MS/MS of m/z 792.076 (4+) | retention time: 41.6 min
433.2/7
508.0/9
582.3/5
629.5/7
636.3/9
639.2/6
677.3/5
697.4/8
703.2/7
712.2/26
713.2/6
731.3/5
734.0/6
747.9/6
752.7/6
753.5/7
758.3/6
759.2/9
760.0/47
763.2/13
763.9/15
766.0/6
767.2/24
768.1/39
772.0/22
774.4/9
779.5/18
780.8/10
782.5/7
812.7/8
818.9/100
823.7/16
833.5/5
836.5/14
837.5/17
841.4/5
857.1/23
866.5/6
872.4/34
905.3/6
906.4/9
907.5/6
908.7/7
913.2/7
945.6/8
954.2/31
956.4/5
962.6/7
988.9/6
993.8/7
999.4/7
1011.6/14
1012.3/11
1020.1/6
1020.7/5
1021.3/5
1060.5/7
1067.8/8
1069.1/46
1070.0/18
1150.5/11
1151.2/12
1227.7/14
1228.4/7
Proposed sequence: GLKEGINPGYDDYADSDEDQHDAY(+79.97)LER 90% / GLKEGINPGYDDYADS(+79.97)DEDQHDAYLER 10%
These differ only in where the modification sits.
Modifications: phosphorylation on Y24 | Molecular formula: C131H190N35O55P | Intensity explained: 37% | Protein match: FACT complex subunit SSRP1 (Ssrp1, Q08943) | Residues: 429-455 | Order not fixed by the main ion series: G1-N7, P8-G9, A14-D15, S16-D22, A23-R27
Matched peaks for the first candidate: 818.9 y(20) 3+, 1069.1 y(17) 2+, 872.4 y(14) 2+, 954.2 y(15) 2+, 712.2 b(13) 2+ or b(7), 779.5 y(12) 2+, 1227.7 y(20) 2+, 1011.6 y(16) 2+ or b(10)-H2O, 1150.5 y(18) 2+, 636.3 y(15) 3+, 866.5 b(9), 731.3 y(5)

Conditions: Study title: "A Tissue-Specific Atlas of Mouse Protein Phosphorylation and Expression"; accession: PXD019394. Sample species: Mus musculus. The peptides come from proteins digested with trypsin. These are CID spectra acquired on LTQ Orbitrap. Fragment m/z values are accurate only to about 0.5.